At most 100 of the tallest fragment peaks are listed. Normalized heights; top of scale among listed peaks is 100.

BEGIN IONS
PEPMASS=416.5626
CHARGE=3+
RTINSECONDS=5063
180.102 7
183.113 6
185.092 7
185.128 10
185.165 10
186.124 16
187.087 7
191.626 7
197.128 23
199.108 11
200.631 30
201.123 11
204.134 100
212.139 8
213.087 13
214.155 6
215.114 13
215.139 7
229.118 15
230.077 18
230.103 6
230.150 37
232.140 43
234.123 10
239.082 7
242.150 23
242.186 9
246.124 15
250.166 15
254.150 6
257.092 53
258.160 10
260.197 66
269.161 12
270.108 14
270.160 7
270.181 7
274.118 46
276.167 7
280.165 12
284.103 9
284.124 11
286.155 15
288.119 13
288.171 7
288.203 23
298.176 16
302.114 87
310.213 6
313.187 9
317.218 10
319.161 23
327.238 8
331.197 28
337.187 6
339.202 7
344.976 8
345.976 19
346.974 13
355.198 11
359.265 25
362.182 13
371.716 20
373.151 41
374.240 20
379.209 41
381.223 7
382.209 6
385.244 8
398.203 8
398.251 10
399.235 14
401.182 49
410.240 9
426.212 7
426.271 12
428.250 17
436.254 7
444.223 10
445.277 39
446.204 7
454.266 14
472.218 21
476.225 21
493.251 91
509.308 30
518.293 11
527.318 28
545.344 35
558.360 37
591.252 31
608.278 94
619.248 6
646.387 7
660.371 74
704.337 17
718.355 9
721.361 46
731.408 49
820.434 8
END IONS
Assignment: TKTPVLDNFGR (very high)
Mods: none | Theoretical neutral mass: 1246.6670 Da | Share of listed intensity explained: 31% | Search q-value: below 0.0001 | From protein: ATP-dependent Clp protease, ATP-binding subunit ClpC (clpC, Q8KFX9) | Protein positions: 180-190 | Neutral mass: 1246.666 Da
What each peak is: 212.139 b2-H2O; 215.114 y2-NH3; 230.150 b2; 232.140 y2; 280.165 int TPV-H2O; 298.176 int TPV; 310.213 int PVL; 313.187 b3-H2O; 331.197 b3; 362.182 y3-NH3; 379.209 y3; 410.240 b4-H2O; 426.271 int KTPV; 428.250 b4; 476.225 y4-NH3; 493.251 y4; 509.308 b5-H2O; 527.318 b5; 591.252 y5-NH3; 608.278 y5; 704.337 y6-NH3; 721.361 y6; 820.434 y7

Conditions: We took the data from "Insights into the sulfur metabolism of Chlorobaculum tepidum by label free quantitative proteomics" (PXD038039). The sample derives from Chlorobaculum tepidum TLS. Sample details: material: whole cell lysate; time: 40 hours post incubation. enzyme=trypsin. The data were collected using HCD fragmentation.